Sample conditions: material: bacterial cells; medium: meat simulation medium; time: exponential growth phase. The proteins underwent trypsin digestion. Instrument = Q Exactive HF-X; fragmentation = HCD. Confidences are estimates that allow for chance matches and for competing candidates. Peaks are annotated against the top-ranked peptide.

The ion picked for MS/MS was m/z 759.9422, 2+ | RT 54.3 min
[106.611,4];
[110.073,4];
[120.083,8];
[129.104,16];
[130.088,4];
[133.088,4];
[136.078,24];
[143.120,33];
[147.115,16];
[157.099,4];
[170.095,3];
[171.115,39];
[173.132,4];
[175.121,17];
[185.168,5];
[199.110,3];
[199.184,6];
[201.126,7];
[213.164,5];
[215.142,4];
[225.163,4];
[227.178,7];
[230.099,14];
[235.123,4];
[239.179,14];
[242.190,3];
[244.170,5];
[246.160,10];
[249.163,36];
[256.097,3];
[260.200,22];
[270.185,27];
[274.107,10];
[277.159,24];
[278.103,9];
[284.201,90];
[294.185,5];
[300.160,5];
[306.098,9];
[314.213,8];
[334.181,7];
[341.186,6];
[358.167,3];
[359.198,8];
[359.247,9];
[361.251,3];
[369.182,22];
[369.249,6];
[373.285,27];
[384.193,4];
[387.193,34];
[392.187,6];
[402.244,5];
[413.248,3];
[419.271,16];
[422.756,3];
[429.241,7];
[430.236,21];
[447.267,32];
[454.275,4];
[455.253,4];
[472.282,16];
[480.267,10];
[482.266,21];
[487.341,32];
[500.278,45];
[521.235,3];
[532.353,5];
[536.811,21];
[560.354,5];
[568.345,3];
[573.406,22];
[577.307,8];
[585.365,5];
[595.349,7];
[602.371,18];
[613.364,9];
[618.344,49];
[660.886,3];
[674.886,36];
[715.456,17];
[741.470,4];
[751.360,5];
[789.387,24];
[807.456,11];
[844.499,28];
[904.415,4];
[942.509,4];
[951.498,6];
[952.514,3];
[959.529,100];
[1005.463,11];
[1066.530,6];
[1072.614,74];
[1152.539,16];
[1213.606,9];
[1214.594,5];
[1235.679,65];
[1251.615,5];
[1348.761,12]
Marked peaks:
- 175.121: y1 +R
- 246.160: y2 +A
- 359.247: y3 +I
- 487.341: y4 +K
- 602.371: y5 +D
- 715.456: y6 +I
- 844.499: y7 +E
- 422.756: y7^2
- 959.529: y8 +D
- 480.267: y8^2
- 1072.614: y9 +I
- 536.811: y9^2
- 1235.679: y10 +Y
- 618.344: y10^2
- 1348.761: y11 +I
- 674.886: y11^2
- 171.115: b2 +GI
- 284.201: b3 +I
- 447.267: b4 +Y
- 560.354: b5 +I
- 942.509: y8-17
- 143.120: a2
- 419.271: a4
- 532.353: a5
- 199.184: internal II-28
- 227.178: internal II
- 242.190: internal KI
- 249.163: internal IY-28
- 277.159: internal IY
- 358.167: internal IDE
- 392.187: internal YID
- 521.235: internal YIDE
- 136.078: immonium Y
Best hit: GIIYIDEIDKIAR
Certainty: very strong, 99%
Other candidates: none close
PTMs: none | Molecular formula: C69H115N17O21 | Monoisotopic mass: 1517.8453 Da | Explained intensity: 57% | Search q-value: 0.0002 | Stretches of unproven order: G1-I2